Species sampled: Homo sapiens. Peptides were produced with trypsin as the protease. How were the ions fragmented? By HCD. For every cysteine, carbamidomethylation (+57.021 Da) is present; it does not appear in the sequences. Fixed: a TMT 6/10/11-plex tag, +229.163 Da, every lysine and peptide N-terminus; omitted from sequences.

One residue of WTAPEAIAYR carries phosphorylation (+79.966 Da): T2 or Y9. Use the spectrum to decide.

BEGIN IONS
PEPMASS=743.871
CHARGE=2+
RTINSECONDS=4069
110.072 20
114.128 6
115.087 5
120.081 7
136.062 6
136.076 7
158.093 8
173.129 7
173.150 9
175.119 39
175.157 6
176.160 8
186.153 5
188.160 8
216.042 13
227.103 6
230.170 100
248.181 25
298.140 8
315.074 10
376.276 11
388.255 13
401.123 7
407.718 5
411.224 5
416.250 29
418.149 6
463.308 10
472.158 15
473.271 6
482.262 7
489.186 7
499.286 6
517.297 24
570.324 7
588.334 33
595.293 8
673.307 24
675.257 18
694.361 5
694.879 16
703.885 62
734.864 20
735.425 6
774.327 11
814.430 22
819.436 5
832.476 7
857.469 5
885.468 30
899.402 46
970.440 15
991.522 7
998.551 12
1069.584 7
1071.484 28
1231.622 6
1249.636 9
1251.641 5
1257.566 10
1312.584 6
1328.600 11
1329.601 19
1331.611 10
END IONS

The observation of b3 at 588.334, b6 at 885.468 and y7 at 899.402 is consistent with Y9 and inconsistent with T2. The modification is assigned to Y9: WTAPEAIAY[Phospho]R.

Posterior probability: 99%
What each peak is:
136.076 Imm-Y
158.093 y1-NH3
175.119 y1
216.042 Imm-Y(ph)
227.103 PE internal
230.170 intact tag
298.140 APE internal
315.074 AY[Phospho] internal
388.255 a1
401.123 y2-NH3
411.224 PEAI internal
416.250 b1
418.149 y2
472.158 y3-NH3
482.262 PEAIA internal
489.186 y3
499.286 b2-H2O
517.297 b2
570.324 b3-H2O
588.334 b3
673.307 y5
694.879 precursor-H3PO4++
734.864 precursor-H2O++
814.430 b5
857.469 a6
885.468 b6
899.402 y7
970.440 y8
998.551 b7
1069.584 b8
1071.484 y9